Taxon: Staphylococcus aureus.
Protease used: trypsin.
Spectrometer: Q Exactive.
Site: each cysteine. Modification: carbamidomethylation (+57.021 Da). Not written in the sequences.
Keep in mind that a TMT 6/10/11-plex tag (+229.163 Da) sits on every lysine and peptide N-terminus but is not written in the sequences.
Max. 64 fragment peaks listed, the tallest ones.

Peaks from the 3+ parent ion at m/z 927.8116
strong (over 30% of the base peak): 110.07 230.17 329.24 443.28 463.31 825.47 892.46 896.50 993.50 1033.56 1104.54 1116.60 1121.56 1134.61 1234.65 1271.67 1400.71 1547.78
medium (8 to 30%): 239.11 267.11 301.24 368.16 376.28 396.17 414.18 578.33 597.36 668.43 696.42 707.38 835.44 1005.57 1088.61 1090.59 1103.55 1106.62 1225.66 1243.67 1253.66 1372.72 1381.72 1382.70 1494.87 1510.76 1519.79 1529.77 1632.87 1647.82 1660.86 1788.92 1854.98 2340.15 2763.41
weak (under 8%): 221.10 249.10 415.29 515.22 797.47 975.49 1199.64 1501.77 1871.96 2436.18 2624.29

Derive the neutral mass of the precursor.
2780.413 Da [(m/z − 1.00728) × 3].

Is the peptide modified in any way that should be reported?
No.

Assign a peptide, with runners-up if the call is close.
VNPGVEAHTHEFIQTGQEDSK (99%)

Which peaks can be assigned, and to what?
110.07 [immonium H]; 221.10 [internal HT-H2O]; 230.17 [cleaved tag]; 239.11 [internal HT]; 249.10 [internal HE-H2O]; 267.11 [internal HE]; 301.24 [a1]; 329.24 [b1]; 368.16 [internal THE]; 376.28 [y1]; 396.17 [internal HEF-H2O]; 414.18 [internal HEF]; 415.29 [a2]; 443.28 [b2]; 463.31 [y2]; 515.22 [internal THEF]; 578.33 [y3]; 597.36 [b4]; 668.43 [a5]; 696.42 [b5]; 707.38 [y4]; 797.47 [a6]; 825.47 [b6]; 835.44 [y5]; 892.46 [y6]; 896.50 [b7]; 975.49 [y7-H2O]; 993.50 [y7]; 1005.57 [a8]; 1033.56 [b8]; 1103.55 [y8-H2O]; 1104.54 [y8-NH3]; 1106.62 [a9]; 1116.60 [b9-H2O]; 1121.56 [y8]; 1134.61 [b9]; 1234.65 [y9]; 1243.67 [a10]; 1253.66 [b10-H2O]; 1271.67 [b10]; 1372.72 [a11]; 1381.72 [y10]; 1382.70 [b11-H2O]; 1400.71 [b11]; 1510.76 [y11]; 1519.79 [a12]; 1529.77 [b12-H2O]; 1547.78 [b12]; 1632.87 [a13]; 1647.82 [y12]; 1660.86 [b13]; 1788.92 [b14]; 1871.96 [b15-H2O]; 2436.18 [y20-NH3]

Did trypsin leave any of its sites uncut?
None present.